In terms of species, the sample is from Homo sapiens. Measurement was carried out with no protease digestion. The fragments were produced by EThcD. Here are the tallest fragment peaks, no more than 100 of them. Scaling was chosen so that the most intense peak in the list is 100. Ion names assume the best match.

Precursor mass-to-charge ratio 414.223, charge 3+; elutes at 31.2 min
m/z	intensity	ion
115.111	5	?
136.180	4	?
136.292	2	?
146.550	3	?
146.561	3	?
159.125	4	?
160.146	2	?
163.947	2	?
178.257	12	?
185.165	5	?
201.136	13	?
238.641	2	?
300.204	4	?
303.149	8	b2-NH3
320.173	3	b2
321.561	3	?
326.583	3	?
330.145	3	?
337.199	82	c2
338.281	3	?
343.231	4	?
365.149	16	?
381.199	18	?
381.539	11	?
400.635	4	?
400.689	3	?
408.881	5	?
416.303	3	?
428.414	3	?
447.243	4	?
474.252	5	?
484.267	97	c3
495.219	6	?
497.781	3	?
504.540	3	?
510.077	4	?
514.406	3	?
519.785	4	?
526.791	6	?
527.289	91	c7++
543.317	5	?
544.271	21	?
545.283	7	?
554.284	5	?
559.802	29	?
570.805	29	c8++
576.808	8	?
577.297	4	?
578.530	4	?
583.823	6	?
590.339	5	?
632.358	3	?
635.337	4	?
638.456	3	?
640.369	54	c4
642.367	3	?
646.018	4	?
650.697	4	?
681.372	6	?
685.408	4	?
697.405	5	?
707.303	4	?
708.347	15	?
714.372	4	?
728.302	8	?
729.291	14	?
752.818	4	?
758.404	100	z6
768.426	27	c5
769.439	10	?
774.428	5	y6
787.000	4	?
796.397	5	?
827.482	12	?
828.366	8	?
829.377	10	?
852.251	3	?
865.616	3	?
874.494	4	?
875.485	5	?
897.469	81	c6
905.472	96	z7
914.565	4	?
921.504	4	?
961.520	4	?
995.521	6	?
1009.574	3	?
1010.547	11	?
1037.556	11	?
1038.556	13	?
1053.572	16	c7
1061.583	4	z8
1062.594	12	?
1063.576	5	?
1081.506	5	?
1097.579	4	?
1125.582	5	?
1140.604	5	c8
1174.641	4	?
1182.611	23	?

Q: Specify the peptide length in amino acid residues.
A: 9 residues.

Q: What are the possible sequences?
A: YRFRQERSV
How sure: very high, 99%

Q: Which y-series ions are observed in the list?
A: y6.

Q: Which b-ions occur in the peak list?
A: b2.

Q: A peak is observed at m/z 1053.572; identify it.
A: Ion c7 is the peak at m/z 1053.572: the first 7 residues (YRFRQER), charge 1+.

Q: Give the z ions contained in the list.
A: z6, z7 and z8.